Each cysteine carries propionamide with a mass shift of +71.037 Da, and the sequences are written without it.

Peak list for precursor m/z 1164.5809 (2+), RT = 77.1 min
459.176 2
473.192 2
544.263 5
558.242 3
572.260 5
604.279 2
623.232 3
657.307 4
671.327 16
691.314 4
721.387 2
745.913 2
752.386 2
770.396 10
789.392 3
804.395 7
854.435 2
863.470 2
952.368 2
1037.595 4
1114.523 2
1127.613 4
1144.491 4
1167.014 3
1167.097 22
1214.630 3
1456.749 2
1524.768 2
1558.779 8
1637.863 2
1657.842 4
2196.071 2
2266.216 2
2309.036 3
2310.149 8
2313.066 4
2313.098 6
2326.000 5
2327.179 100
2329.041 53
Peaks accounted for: y5 = 604.279, y6 +S = 691.314, y7 +L = 804.395, y10 +PLI = 1127.613, y11 +S = 1214.630, y14 +TQD = 1558.779, y15 +V = 1657.842, b4 = 473.192, b5 +V = 572.260, b6 +V = 671.327, b7 +V = 770.396, b10 +TQD = 1114.523, b14 = 1524.768, b15 +L = 1637.863, b7-H2O = 752.386, a5 = 544.263, int EDDV = 459.176
Candidate sequences:
1) IEDDVVVTQDSPLILSADCPK [90%]
PTMs: only the fixed ones
Molecular formula: C100H166N24O37S
Theoretical neutral mass: 2327.1566 Da
Intensity explained: 25%
Backbone bonds with an ion: 9 of 20
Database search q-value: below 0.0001
Protein match: Xaa-Pro aminopeptidase 3 (XPNPEP3, Q9NQH7)
Residues the ladder does not order: I1-D4, T8-D10, P12-I14, A17-K21

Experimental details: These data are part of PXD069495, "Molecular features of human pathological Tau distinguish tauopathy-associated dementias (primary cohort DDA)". Organism: Homo sapiens. Experimental condition: material: cerebral cortex; clinical group: chronic traumatic encephalopathy; extract: sarkosyl-insoluble fraction. Digestion: trypsin. The measurements were made on timsTOF Pro.